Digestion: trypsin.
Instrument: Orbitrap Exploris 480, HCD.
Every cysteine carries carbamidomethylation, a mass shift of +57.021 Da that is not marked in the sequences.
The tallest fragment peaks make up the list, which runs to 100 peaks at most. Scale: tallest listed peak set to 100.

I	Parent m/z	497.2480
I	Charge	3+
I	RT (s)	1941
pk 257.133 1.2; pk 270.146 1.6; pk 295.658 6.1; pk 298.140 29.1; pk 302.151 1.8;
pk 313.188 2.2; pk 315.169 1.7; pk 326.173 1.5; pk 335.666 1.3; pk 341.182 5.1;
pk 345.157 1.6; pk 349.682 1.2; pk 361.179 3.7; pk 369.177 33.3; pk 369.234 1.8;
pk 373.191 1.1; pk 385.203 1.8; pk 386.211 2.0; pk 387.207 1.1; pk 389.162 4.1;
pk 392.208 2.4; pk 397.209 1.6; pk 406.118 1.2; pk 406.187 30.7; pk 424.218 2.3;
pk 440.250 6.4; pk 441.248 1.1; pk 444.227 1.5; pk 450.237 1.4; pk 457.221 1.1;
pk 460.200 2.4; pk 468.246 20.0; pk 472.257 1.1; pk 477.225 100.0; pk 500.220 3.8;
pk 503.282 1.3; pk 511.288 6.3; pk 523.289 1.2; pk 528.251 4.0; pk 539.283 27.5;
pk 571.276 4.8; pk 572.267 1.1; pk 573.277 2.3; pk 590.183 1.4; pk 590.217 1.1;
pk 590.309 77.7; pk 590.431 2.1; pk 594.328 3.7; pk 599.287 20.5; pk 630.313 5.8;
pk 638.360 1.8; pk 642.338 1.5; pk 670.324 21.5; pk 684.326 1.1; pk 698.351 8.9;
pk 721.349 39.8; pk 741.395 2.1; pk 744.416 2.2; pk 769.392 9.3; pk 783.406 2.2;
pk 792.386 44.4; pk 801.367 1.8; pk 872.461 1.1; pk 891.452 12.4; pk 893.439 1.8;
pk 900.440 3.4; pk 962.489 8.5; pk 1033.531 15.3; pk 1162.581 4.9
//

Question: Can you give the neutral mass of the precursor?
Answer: (m/z − 1.00728) × 3 = 1488.722 Da.

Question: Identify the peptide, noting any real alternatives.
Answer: MVPEAAVAMLACAR (high)

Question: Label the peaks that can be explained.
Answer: 295.658 is y5^2 | 298.140 is PEA internal | 302.151 is VAM internal | 313.188 is AAVA internal | 326.173 is VPE internal | 345.157 is LAC internal | 361.179 is y6^2 | 369.177 is PEAA internal | 373.191 is AVAM internal | 387.207 is AMLA internal | 389.162 is y3-NH3 | 397.209 is VPEA internal | 406.187 is y3 | 460.200 is y4-NH3 | 468.246 is PEAAV internal | 477.225 is y4 | 528.251 is b5 | 539.283 is PEAAVA internal | 573.277 is y5-NH3 | 590.309 is y5 | 599.287 is b6 | 630.313 is y12^2 | 698.351 is b7 | 721.349 is y6 | 741.395 is a8 | 769.392 is b8 | 792.386 is y7 | 891.452 is y8 | 900.440 is b9 | 962.489 is y9 | 1033.531 is y10 | 1162.581 is y11

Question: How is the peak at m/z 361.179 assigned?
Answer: m/z 361.179 is due to y6^2, that is, the last 6 residues (MLACAR), charge 2+.

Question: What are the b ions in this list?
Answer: b5, b6, b7, b8 and b9.